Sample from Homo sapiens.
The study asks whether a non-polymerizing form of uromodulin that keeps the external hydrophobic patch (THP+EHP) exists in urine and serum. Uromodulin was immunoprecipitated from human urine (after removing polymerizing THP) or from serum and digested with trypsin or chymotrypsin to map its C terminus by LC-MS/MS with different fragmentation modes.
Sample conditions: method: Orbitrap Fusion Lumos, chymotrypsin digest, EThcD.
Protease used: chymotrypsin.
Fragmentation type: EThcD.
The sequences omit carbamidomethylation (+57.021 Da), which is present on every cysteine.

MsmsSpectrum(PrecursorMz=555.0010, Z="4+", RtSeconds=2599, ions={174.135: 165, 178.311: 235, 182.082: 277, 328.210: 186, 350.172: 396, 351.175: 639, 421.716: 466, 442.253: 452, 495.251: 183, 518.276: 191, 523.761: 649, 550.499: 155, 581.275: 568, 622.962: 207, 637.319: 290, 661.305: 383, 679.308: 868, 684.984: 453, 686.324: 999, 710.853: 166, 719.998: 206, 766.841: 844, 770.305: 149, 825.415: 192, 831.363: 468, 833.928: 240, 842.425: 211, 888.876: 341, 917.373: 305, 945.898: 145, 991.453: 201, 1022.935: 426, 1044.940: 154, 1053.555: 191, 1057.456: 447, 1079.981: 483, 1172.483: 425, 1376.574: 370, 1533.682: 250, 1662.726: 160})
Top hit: RGPNDERFGDRFPAM(+15.99)SDAY
Confidence: confident, 99%
Intensity explained: 76%
Bond coverage: 14 of 18
Source protein: Purine nucleoside phosphorylase (PNP, P00491)
Protein positions: 148-166
Species: Homo sapiens
Precursor neutral mass: 2215.975 Da
Assignments: 182.082 y1 | 770.305 y7 | 917.373 y8 | 1057.456 z9 | 1172.483 z10 | 1376.574 z12 | 766.841 z13^2+ | 831.363 z14^2+ | 888.876 z15^2+ | 945.898 z16^2+ | 1022.935 z18^2+ | 679.308 b18^3+ | 174.135 c1 | 328.210 c3 | 442.253 c4 | 686.324 c6 | 842.425 c7 | 421.716 c7^2+ | 495.251 c8^2+ | 523.761 c9^2+ | 581.275 c10^2+ | 622.962 c16^3+ | 991.453 c17^2+ | 661.305 c17^3+ | 684.984 c18^3+ | 1533.682 z13+1 | 1662.726 z14+1 | 550.499 precursor-18^4+